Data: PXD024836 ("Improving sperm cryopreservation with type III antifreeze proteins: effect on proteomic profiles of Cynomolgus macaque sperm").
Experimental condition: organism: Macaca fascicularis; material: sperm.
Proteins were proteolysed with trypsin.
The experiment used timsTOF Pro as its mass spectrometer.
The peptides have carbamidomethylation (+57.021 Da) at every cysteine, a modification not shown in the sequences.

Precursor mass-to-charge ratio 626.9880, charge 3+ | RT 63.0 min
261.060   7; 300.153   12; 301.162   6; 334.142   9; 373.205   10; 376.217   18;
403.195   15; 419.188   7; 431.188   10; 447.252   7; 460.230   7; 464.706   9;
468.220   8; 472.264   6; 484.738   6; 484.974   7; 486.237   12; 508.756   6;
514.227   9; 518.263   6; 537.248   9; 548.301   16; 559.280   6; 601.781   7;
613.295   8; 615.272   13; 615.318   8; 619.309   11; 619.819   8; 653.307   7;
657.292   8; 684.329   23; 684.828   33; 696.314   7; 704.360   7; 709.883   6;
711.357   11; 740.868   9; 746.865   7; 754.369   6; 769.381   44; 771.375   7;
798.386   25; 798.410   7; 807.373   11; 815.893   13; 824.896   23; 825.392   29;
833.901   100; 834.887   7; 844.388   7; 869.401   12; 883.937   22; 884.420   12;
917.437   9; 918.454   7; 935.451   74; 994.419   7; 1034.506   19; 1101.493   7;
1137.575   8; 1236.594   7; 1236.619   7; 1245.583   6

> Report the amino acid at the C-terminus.
Lysine (K).

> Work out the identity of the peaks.
376.217 [y3], 447.252 [y4], 548.301 [y5], 711.357 [y6], 798.386 [y7], 935.451 [y8], 468.220 [y8(2+)], 1034.506 [y9], 1236.619 [y11], 684.329 [y12(2+)], 740.868 [y13(2+)], 769.381 [y14(2+)], 833.901 [y15(2+)], 917.437 [y8-H2O], 508.756 [y9-H2O(2+)], 559.280 [y10-H2O(2+)], 824.896 [y15-H2O(2+)], 825.392 [y15-NH3(2+)], 300.153 [int EGL], 334.142 [int MTT], 403.195 [int GLMT], 684.828 [y12(2+)+i]

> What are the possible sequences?
IVEGLMTTVHSYTATQK 0.99